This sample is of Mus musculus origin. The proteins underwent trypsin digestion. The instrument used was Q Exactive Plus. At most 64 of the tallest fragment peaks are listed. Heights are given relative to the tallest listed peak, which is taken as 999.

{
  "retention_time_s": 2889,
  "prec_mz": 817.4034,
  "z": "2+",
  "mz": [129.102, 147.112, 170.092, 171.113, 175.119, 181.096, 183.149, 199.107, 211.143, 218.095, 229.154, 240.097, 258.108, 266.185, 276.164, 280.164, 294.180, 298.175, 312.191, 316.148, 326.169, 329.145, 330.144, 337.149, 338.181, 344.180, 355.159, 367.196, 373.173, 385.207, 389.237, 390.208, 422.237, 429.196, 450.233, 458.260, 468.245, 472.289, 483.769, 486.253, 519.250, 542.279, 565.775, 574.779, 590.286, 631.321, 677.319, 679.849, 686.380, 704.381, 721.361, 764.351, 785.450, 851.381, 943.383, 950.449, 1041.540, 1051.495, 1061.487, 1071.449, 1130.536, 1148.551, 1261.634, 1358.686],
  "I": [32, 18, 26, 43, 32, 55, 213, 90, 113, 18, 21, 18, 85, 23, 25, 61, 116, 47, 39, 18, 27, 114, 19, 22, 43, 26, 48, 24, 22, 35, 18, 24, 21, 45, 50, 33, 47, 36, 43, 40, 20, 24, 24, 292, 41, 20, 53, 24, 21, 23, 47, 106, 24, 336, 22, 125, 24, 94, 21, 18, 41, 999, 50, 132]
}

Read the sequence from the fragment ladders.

Given a precursor m/z of 817.4034 and a charge of 2+, the neutral mass equals 1632.792 Da.

Beginning at water plus a proton (19.018), read the y ions from the C-terminus:
y1 175.119: +156.101 = R
y2 276.164: +101.045 = T
y3 390.208: +114.044 = N
y4 519.250: +129.042 = E
y5 590.286: +71.036 = A
y6 677.319: +87.033 = S
y7 764.351: +87.032 = S
y8 851.381: +87.030 = S
y9 950.449: +99.068 = V
y10 1051.495: +101.046 = T
y11 1148.551: +97.056 = P
y12 1261.634: +113.083 = L/I
y13 1358.686: +97.052 = P
Last y ion to whole peptide (MH+): 275.11 = possibly F + Q, or K + M(+15.99), or M(+15.99) + Q (order not shown)

The b ladder begins at 1.007 (a proton) and is read from the N-terminus:
b? 373.173: +372.166 = a mass that would fit W + W
b? 486.253: +113.080 = L/I

What the steps support is [275.11 Da]PLPTVSSSAENTR; they leave the rest open. L stands for leucine or isoleucine, which have the same mass.

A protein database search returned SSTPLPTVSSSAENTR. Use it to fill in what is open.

275.11 = SST (calculated 275.112)
Calculated mass 1632.795 Da; observed 1632.792 Da.

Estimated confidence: 99%
Peak labels: 175.119 y1; 276.164 y2; 390.208 y3; 519.250 y4; 590.286 y5; 677.319 y6; 764.351 y7; 851.381 y8; 950.449 y9; 1051.495 y10; 1148.551 y11; 574.779 y11²⁺; 1261.634 y12; 631.321 y12²⁺; 1358.686 y13; 679.849 y13²⁺; 373.173 b4; 486.253 b5; 1130.536 y11-H2O; 565.775 y11-H2O²⁺; 721.361 y14-H2O²⁺; 258.108 b3-H2O; 355.159 b4-H2O; 468.245 b5-H2O; 458.260 a5; 171.113 internal TP-CO; 181.096 internal TP-H2O; 183.149 internal PL-CO; 199.107 internal TP; 211.143 internal PL; 280.164 internal PTV-H2O; 294.180 internal TPL-H2O; 298.175 internal PTV; 312.191 internal TPL; 385.207 internal PTVS